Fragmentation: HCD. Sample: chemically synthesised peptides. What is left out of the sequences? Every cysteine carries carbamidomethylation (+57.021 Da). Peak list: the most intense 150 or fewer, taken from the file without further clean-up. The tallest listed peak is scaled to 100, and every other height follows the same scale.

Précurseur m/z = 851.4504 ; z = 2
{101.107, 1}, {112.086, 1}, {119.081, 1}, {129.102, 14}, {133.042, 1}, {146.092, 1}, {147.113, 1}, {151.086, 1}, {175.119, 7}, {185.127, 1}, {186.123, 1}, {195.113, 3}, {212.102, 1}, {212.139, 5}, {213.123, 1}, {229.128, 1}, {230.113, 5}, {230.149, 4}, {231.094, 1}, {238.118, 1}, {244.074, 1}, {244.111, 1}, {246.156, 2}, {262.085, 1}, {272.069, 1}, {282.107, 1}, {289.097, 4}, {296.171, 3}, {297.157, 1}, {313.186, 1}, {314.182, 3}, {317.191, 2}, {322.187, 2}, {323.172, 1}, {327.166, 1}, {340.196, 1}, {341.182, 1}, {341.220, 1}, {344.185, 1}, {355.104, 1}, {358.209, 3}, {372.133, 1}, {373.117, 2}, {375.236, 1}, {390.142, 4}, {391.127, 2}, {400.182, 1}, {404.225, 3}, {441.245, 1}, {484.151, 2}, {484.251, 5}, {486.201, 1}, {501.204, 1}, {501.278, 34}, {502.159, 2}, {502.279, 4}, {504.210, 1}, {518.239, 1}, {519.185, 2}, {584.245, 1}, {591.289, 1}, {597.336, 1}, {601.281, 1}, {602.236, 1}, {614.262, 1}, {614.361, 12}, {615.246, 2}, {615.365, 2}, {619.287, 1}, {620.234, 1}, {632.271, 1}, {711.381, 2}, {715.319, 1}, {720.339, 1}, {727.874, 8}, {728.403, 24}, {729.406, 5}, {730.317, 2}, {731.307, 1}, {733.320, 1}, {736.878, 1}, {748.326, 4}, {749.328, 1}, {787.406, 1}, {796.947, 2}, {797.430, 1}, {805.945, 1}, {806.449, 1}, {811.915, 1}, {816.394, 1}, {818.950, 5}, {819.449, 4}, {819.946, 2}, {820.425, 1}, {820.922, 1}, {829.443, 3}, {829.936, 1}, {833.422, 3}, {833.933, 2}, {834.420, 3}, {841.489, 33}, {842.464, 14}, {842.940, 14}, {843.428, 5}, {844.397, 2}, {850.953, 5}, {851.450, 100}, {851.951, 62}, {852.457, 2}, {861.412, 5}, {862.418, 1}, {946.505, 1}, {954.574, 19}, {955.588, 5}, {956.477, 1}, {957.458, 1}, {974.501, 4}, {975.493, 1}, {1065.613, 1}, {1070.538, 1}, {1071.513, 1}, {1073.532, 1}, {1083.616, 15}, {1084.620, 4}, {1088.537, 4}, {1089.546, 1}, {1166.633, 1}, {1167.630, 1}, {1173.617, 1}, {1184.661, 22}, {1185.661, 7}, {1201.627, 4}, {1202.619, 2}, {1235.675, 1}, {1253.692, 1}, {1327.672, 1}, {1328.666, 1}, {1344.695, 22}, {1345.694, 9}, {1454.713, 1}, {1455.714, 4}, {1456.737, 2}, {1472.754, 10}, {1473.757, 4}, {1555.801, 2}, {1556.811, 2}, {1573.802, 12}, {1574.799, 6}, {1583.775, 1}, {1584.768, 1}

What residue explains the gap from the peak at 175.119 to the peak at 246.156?
The step is 71.037; alanine (A) has residue mass 71.037 and matches it.

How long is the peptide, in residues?
Length: 15 residues.

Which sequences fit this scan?
KTQCTEILNLPSAAR
Estimated probability: 0.99

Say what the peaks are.
175.119 [y1 +R]; 246.156 [y2 +A]; 317.191 [y3 +A]; 404.225 [y4 +S]; 501.278 [y5 +P]; 614.361 [y6 +L]; 728.403 [y7 +N]; 841.489 [y8 +L]; 954.574 [y9 +I]; 1083.616 [y10 +E]; 1184.661 [y11 +T]; 1344.695 [y12 +C]; 1472.754 [y13 +Q]; 736.878 [y13++]; 1573.802 [y14 +T]; 787.406 [y14++]; 230.149 [b2 +KT]; 358.209 [b3 +Q]; 518.239 [b4 +C]; 619.287 [b5 +T]; 748.326 [b6 +E]; 861.412 [b7 +I]; 974.501 [b8 +L]; 1088.537 [b9 +N]; 1201.627 [b10 +L]; 1456.737 [b13 +PSA]; 229.128 [y2-NH3]; 484.251 [y5-NH3]; 597.336 [y6-NH3]; 711.381 [y7-NH3]; 1065.613 [y10-H2O]; 1327.672 [y12-NH3]; 1455.714 [y13-NH3]; 727.874 [y13-H2O++]; 1555.801 [y14-H2O]; 212.139 [b2-H2O]; 213.123 [b2-NH3]; 340.196 [b3-H2O]; 341.182 [b3-NH3]; 601.281 [b5-H2O]; 730.317 [b6-H2O]; 731.307 [b6-NH3]; 1070.538 [b9-H2O]; 1071.513 [b9-NH3]; 101.107 [a1]; 591.289 [a5]; 720.339 [a6]; 833.422 [a7]; 946.505 [a8]; 842.940 [p-NH3++]; 851.450 [p++]; 212.102 [int. TQ-H2O]; 230.113 [int. TQ]; 244.074 [int. CT-H2O]; 262.085 [int. CT]; 289.097 [int. QC]; 327.166 [int. PSAA]; 341.220 [int. ILN]; 372.133 [int. TQC-H2O]; 373.117 [int. CTE-H2O]; 390.142 [int. TQC]; 391.127 [int. CTE]; 504.210 [int. CTEI]; 519.185 [int. QCTE]; 112.086 [R-NH3 immonium]; 133.042 [C(cam) immonium]; 502.279 [y5 M+1]; 615.365 [y6 M+1]; 729.406 [y7 M+1]; 749.328 [b6 M+1]; 834.420 [a7 M+1]; 851.951 [p++ M+1]; 852.457 [p++ M+2]; 862.418 [b7 M+1]; 1084.620 [y10 M+1]; 1089.546 [b9 M+1]; 1185.661 [y11 M+1]; 1328.666 [y12-NH3 M+1]; 1345.694 [y12 M+1]; 1473.757 [y13 M+1]; 1556.811 [y14-H2O M+1]; 1574.799 [y14 M+1]

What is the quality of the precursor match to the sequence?
The expected m/z is 851.4513, making the error -1.0 ppm.